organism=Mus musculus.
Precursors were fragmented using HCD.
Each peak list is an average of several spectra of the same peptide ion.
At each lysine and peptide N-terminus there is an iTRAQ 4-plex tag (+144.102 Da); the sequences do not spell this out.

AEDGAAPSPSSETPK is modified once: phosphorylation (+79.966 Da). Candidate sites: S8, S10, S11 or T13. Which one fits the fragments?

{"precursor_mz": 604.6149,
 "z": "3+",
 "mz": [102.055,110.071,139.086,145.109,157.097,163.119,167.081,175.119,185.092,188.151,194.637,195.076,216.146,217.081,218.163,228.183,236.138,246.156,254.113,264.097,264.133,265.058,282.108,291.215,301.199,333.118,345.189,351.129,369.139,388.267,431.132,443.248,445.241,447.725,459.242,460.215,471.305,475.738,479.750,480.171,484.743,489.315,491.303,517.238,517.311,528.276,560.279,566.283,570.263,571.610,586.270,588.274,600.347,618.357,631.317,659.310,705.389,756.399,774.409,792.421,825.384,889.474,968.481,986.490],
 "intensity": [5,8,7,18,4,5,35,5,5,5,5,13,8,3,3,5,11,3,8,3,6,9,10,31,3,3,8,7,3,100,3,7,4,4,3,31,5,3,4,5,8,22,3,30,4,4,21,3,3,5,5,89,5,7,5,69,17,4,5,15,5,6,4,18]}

It is S8, and not S10, that fits y_7(2+) at 445.241, y_6 at 792.421 and y_7 at 889.474. The fragment evidence, y_5 at 705.389, y_6 at 792.421 and y_7 at 889.474, agrees with S8 but not with S11. y_3 at 489.315, y_5 at 705.389 and y_6 at 792.421: consistent with S8, not with T13. Site = S8; peptide = AEDGAAPS(ph)PSSETPK.

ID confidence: 0.99
Fragment annotation:
immonium E	102.055
whole tag	145.109
internal PS-CO	157.097
internal PS-H2O	167.081
internal PS	185.092
a_1	188.151
y_2(2+)	194.637
b_1	216.146
internal SE	217.081
internal PS(ph)	265.058
y_1	291.215
b_2	345.189
y_2	388.267
y_7(2+)	445.241
b_3	460.215
y_3-H2O	471.305
y_8-H3PO4(2+)	479.750
y_3	489.315
b_4	517.238
y_9-H3PO4(2+)	528.276
a_5	560.279
b_5-H2O	570.263
b_5	588.274
y_4-H2O	600.347
y_4	618.357
a_6	631.317
b_6	659.310
y_5	705.389
y_6-H2O	774.409
y_6	792.421
b_8-H3PO4	825.384
y_7	889.474